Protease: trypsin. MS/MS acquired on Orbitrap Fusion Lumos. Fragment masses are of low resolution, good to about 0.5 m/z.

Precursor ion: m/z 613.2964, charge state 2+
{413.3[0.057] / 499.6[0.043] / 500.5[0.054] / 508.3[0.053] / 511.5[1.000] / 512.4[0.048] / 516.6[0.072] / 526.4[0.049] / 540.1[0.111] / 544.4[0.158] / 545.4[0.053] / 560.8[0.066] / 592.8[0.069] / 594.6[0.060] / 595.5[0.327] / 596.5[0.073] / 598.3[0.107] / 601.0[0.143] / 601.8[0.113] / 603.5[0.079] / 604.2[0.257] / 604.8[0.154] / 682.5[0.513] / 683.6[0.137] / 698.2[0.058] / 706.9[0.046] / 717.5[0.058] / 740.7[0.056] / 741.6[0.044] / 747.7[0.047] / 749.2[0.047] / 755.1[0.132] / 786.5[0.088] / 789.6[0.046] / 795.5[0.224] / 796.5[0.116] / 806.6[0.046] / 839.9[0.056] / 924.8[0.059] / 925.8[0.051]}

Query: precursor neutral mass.
With 1.00728 as the proton mass, (m/z − 1.00728) × 2 = 1224.578 Da.

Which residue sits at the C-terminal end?
That is arginine (R).

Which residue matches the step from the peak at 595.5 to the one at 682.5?
The separation is 87.0, consistent with serine (S) at residue mass 87.0.

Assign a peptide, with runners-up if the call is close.
FGPELSSAFDR (prob. 99%)

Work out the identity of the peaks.
413.3 [b4-18]; 508.3 [y4]; 511.5 [y9(2+)]; 526.4 [b5-18]; 540.1 [y10(2+)]; 544.4 [b5]; 545.4 [b5 isotope]; 595.5 [y5]; 596.5 [y5 isotope]; 603.5 [a6]; 604.2 [parent-18(2+)]; 682.5 [y6]; 683.6 [y6 isotope]; 789.6 [b8]; 795.5 [y7]; 796.5 [y7 isotope]

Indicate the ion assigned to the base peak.
Peak m/z 511.5 -> y9(2+): the last 9 residues (PELSSAFDR), charge 2+.

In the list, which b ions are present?
b5 and b8.